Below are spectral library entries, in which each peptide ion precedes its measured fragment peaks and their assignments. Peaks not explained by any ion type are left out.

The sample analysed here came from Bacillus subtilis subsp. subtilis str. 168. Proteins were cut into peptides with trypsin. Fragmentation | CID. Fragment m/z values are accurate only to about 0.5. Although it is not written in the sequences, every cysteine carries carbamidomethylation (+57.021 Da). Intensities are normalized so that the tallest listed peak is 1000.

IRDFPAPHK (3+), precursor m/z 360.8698
120.15 -- 71 = imm F | 147.07 -- 50 = y1 | 191.09 -- 97 = y3++ | 275.18 -- 165 = y5++ | 315.23 -- 1000 = b5++ |
348.79 -- 908 = y6++ | 350.82 -- 589 = b6++ | 381.21 -- 940 = y3 | 382.20 -- 145 = y3 M+1 | 385.20 -- 516 = b3 |
386.23 -- 86 = b3 M+1 | 452.37 -- 139 = y4 | 467.69 -- 97 = b8++ | 532.31 -- 566 = b4 | 533.28 -- 141 = b4 M+1 |
549.31 -- 269 = y5 | 550.32 -- 89 = y5 M+1
Match confidence: confident, 99%

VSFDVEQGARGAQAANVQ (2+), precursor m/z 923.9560
630.39 -- 87 = y6 | 708.86 -- 57 = b14++ | 744.63 -- 54 = b15++ | 801.56 -- 235 = b16++ | 850.94 -- 1000 = b17++ |
874.57 -- 53 = y17++ | 914.51 -- 167 = y9 | 1042.70 -- 51 = y11 | 1089.77 -- 147 = b10 | 1217.68 -- 242 = b12 |
1345.73 -- 248 = b13 | 1416.78 -- 219 = b14 | 1487.81 -- 271 = b15 | 1601.88 -- 69 = b16
Match confidence: confident, 99%

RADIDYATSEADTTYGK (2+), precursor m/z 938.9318
343.14 -- 277 = b3 | 367.17 -- 211 = y3 | 569.27 -- 465 = y5 | 571.28 -- 1000 = b5 | 572.38 -- 291 = b5 M+1 |
684.27 -- 207 = y6 | 734.45 -- 349 = b6 | 755.33 -- 255 = y7 | 805.42 -- 364 = b7 | 806.51 -- 191 = b7 M+1 |
930.14 -- 512 = parent-H2O++ | 1072.50 -- 163 = y10 | 1122.64 -- 337 = b10 | 1193.74 -- 252 = b11 | 1194.68 -- 168 = b11 M+1 |
1306.64 -- 678 = y12 | 1307.68 -- 501 = y12 M+1 | 1308.65 -- 975 = b12 | 1309.57 -- 589 = b12 M+1 | 1409.70 -- 181 = b13 |
1493.79 -- 163 = b14-NH3 | 1534.87 -- 231 = y14 | 1673.90 -- 225 = b15 | 1674.90 -- 184 = b15 M+1
Match confidence: confident, 99%